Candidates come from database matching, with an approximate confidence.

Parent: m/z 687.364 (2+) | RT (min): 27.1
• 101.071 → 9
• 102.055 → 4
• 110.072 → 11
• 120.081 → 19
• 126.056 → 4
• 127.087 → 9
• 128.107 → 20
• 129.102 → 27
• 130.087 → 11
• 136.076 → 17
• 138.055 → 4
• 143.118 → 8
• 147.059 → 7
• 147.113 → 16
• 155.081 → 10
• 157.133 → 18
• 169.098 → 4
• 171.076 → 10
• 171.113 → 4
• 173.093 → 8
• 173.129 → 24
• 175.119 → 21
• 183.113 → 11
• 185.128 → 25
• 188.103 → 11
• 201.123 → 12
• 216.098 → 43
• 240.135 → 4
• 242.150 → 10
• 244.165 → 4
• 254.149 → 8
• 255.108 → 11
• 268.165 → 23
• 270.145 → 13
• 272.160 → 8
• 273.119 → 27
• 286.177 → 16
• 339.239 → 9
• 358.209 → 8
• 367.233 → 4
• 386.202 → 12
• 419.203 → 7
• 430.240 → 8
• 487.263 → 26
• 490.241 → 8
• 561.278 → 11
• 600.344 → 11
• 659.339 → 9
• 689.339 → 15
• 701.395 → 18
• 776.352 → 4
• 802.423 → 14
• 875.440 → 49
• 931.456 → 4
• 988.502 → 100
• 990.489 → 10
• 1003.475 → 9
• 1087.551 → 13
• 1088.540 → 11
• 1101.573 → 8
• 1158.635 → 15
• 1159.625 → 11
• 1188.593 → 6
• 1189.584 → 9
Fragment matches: 175.12 y(1)+, 188.10 a(2)+, 216.10 b(2)+, 254.15 int TGI-H2O, 255.11 b(3)-H2O+, 268.17 int IGP, 272.16 int TGI, 273.12 b(3)+, 358.21 a(4)+, 386.20 b(4)+, 430.24 y(4)+, 487.26 y(5)+, 600.34 y(6)+, 701.40 y(7)+, 875.44 y(8)+, 1158.64 y(11)+
Proposed sequence: NTGIIC(pam)TIGPASR
Match probability: 0.99
PTMs: propionamide on C6 | Calculated monoisotopic mass: 1372.7133 Da | Explained intensity: 33% | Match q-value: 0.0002 | Source protein: Pyruvate kinase PKM (PKM, P14618) | Location: 44-56 | Species: Homo sapiens | Stretches of unproven order: N1-T2, P10-S12

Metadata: Origin (species): Homo sapiens. The sample: material: brain tissue, Brodmann area 39; extract: sarkosyl-insoluble fraction; clinical group: progressive supranuclear palsy. Protein cleavage by trypsin. Spectra were acquired by HCD fragmentation; the instrument was Q Exactive HF.